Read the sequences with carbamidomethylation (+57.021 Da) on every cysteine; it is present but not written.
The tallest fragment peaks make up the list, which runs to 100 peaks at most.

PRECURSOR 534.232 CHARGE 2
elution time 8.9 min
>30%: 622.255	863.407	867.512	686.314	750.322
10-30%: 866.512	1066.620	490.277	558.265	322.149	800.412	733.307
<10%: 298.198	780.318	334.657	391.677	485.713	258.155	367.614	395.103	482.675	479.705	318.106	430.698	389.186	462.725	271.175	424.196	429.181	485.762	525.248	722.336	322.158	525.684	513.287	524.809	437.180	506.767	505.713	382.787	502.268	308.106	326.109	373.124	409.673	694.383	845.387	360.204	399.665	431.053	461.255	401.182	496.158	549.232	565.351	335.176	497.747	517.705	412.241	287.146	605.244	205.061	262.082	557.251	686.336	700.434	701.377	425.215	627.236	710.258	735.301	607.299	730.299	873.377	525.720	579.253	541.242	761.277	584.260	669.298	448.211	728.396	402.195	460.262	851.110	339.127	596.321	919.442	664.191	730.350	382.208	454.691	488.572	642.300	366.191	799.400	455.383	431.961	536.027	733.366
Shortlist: {"GM(ox)IQGQDM(ox)R": "very strong"}
Modifications: oxidation on M2 and oxidation on M8
Elemental formula: C40H70N14O16S2
Calculated mass: 1066.4536 Da
Bond coverage: 5 of 8
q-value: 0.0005
Protein match: Elongation factor G (fusA, B8H414)
Observed mass: 1066.449 Da
Fragment ions:
622.255 → y5
863.407 → y7
750.322 → y6
558.265 → y5-CH4SO
733.307 → y6-NH3
258.155 → y2-CH4SO
389.186 → M(ox)IQ internal
429.181 → b4-NH3
322.158 → y2
437.180 → y3
845.387 → y7-H2O
605.244 → y5-NH3
205.061 → b2
525.720 → prec-NH3++
382.208 → b4-CH4SO

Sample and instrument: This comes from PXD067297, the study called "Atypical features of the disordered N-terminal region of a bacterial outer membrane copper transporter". Species: Caulobacter vibrioides NA1000. Conditions of this sample: strain: NA1000; medium: PYE. The peptides result from digestion with trypsin. What were the spectra measured on? timsTOF Pro.